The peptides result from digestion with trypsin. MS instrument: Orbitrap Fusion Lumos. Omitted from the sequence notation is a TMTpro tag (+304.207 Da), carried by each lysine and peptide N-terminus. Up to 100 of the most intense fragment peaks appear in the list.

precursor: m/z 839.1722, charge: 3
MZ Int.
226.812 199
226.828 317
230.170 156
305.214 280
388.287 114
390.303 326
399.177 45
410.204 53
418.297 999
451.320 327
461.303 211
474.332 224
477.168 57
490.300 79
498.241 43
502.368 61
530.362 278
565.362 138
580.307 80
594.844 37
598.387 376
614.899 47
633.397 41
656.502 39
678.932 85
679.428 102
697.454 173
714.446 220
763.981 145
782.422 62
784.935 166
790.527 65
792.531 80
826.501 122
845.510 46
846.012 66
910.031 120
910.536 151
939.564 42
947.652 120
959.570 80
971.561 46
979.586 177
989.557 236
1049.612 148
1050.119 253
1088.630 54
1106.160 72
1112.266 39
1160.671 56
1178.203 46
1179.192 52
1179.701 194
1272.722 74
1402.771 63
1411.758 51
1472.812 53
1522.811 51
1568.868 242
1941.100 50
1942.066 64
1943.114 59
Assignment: IPKPPSQAVYEVFK
Chance of being right: 99%
Mods: only the fixed ones; Explained intensity: 67%; Cleavages seen: 10 of 13; Observed mass: 2514.495 Da; Order not shown by the fragments: P2-K3, P4-S6
Identified fragments: {"cleaved tag": 305.214, "a1": 390.303, "internal-PPSQ": 410.204, "b1": 418.297, "y1": 451.320, "b3 2+": 474.332, "internal-PK-CO": 502.368, "internal-PK": 530.362, "internal-PPSQAV": 580.307, "y2": 598.387, "b6 2+": 614.899, "b7 2+": 678.932, "b7 2+ 13C": 679.428, "y3": 697.454, "b8 2+": 714.446, "b9 2+": 763.981, "y11 2+": 784.935, "y4": 826.501, "b10 2+": 845.510, "b10 2+ 13C": 846.012, "b11 2+": 910.031, "b11 2+ 13C": 910.536, "internal-PKPPSQ": 939.564, "b3": 947.652, "b12 2+": 959.570, "y5-H2O": 971.561, "y5": 989.557, "y13 2+": 1049.612, "y13 2+ 13C": 1050.119, "y6": 1088.630, "y11": 1568.868}